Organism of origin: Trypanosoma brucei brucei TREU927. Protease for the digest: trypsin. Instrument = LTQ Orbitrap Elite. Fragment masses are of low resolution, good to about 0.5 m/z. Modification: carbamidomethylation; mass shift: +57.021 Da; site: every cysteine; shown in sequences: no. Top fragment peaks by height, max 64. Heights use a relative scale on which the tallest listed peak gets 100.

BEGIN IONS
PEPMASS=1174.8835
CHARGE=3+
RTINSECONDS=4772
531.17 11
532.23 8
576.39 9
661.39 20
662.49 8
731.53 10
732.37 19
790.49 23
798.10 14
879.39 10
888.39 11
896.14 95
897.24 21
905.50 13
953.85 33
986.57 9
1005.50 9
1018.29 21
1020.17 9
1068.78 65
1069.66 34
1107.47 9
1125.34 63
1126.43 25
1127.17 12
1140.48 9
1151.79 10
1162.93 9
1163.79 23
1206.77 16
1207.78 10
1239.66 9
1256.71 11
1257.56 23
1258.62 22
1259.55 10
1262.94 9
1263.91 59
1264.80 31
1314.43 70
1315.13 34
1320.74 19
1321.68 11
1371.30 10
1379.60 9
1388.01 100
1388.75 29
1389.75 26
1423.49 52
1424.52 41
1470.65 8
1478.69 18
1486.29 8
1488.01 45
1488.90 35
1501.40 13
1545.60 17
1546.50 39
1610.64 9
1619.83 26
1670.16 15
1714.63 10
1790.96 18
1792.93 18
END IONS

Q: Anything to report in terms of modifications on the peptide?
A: No, there is none to report.

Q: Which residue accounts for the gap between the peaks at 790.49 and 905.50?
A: Between the peaks lies a gap of 115.01, matching aspartate (D), for which the residue mass is 115.03.

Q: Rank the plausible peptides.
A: QGTFDEAFTNYITEDPVTNDIFVDERNPFK
Confidence: firm
Alternatives: none

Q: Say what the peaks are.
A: 1388.01 (y23++) | 896.14 (y15++) | 1314.43 (y22++) | 1068.78 (y18++) | 1125.34 (y19++) | 1263.91 (y21++) | 1423.49 (y24++) | 1488.01 (y25++) | 953.85 (y16++) | 1257.56 (b11-NH3) | 790.49 (y6) | 1258.62 (b11-NH3 isotope) | 1018.29 (y17++) | 661.39 (y5) | 732.37 (b7-NH3) | 1790.96 (y15) | 1545.60 (y26++) | 1206.77 (y20++) | 798.10 (y13++) | 905.50 (y7) | 1256.71 (b11-H2O) | 879.39 (b8-NH3) | 731.53 (b7-H2O) | 1151.79 (y9) | 986.57 (y8-H2O or y25-H2O+++) | 1379.60 (y11 or y23-NH3++) | 576.39 (y9++) | 662.49 (y5 isotope)

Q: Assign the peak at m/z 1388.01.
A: Identity of m/z 1388.01: y23++ - the last 23 residues (FTNYITEDPVTNDIFVDERNPFK), charge 2+.